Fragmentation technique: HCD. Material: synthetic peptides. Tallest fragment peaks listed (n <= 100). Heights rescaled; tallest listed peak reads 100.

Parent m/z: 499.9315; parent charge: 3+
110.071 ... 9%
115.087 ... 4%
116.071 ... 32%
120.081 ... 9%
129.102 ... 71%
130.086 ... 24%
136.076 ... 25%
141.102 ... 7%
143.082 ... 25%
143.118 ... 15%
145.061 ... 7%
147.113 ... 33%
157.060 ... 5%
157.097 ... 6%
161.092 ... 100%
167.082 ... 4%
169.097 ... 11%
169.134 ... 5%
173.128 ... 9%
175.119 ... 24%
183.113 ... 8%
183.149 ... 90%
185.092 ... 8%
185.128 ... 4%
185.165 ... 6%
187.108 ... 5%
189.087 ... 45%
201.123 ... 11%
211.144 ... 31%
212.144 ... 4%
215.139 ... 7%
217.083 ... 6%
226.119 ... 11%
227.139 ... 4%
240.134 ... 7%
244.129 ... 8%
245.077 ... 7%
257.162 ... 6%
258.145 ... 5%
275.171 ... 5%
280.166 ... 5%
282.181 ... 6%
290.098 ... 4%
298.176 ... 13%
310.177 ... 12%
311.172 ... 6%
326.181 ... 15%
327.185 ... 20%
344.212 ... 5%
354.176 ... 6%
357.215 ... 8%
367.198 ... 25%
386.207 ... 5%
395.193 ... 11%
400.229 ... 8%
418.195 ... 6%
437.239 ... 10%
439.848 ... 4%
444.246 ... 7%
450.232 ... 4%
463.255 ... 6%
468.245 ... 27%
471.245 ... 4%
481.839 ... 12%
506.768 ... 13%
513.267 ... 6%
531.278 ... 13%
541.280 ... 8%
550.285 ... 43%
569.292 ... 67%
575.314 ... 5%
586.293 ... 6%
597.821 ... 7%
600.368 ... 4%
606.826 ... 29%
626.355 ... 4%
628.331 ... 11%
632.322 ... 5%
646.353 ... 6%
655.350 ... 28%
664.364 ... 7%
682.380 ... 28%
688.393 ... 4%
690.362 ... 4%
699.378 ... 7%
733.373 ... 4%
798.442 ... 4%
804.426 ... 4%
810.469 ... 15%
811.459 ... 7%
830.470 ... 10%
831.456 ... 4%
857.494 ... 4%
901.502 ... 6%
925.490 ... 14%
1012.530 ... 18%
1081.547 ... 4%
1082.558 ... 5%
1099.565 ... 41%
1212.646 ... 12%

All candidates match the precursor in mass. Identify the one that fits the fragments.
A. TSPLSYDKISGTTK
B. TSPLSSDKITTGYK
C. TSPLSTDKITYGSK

Final answer: B, TSPLSSDKITTGYK.

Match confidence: confident
Labelled peaks:
161.092 → a2
183.149 → int(PL-CO)
129.102 → y1-H2O
569.292 → y5
189.087 → b2
550.285 → y10++
1099.565 → y10
147.113 → y1
211.144 → int(PL)
606.826 → y11++
655.350 → y12++
682.380 → y6
468.245 → y4
136.076 → Imm-Y
367.198 → y3
130.086 → y1-NH3
1012.530 → y9
810.469 → y7
925.490 → y8
298.176 → int(SPL)
506.768 → y9++
310.177 → y2
1212.646 → y11
628.331 → int(PLSSDK)
201.123 → int(LS)
437.239 → y12+++
173.128 → int(LS-CO)
541.280 → y10-H2O++
244.129 → int(DK)
185.092 → int(SP)
183.113 → int(LS-H2O)
357.215 → int(DKI)
664.364 → y6-H2O
597.821 → y11-H2O++
444.246 → int(SDKI)
215.139 → int(IT)
463.255 → y8++
586.293 → b12-NH3++
157.097 → int(SP-CO)
418.195 → int(SSDK)
646.353 → y12-H2O++
1082.558 → y10-H2O isotope
258.145 → a3
280.166 → int(SPL-H2O)
690.362 → y13-NH3++
1081.547 → y10-H2O
450.232 → y4-H2O
167.082 → int(SP-H2O)
290.098 → int(SSD)